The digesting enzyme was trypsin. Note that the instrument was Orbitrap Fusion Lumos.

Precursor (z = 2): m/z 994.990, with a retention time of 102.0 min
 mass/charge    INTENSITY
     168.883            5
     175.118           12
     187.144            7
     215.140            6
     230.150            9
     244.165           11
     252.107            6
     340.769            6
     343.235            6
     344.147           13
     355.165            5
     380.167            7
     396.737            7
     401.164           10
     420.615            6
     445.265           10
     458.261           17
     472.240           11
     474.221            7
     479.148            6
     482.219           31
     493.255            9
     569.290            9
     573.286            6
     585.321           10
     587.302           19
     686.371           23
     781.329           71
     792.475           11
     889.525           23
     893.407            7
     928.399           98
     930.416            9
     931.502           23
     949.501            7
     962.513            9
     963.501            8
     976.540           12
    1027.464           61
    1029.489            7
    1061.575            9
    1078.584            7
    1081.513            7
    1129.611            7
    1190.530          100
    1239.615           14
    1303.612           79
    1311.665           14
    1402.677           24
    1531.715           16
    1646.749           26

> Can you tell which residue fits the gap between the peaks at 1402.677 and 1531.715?
A residue mass of 129.043, that of glutamate (E), matches the observed gap of 129.038.

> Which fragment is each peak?
175.118: y1, 482.219: y3, 781.329: y6, 928.399: y7, 1027.464: y8, 1190.530: y9, 1303.612: y10, 1402.677: y11, 1531.715: y12, 1646.749: y13, 215.140: b2, 343.235: b3, 458.261: b4, 587.302: b5, 686.371: b6, 962.513: b8, 1061.575: b9, 569.290: b5-H2O, 187.144: a2, 230.150: int TK, 344.147: int DEV, 472.240: int KDEV, 474.221: int TKDE

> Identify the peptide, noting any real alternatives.
ITKDEVLYVFPSDFC(cam)R (prob. 0.99)

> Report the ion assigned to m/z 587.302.
m/z 587.302 is labelled b5, which refers to the first 5 residues (ITKDE), charge 1+.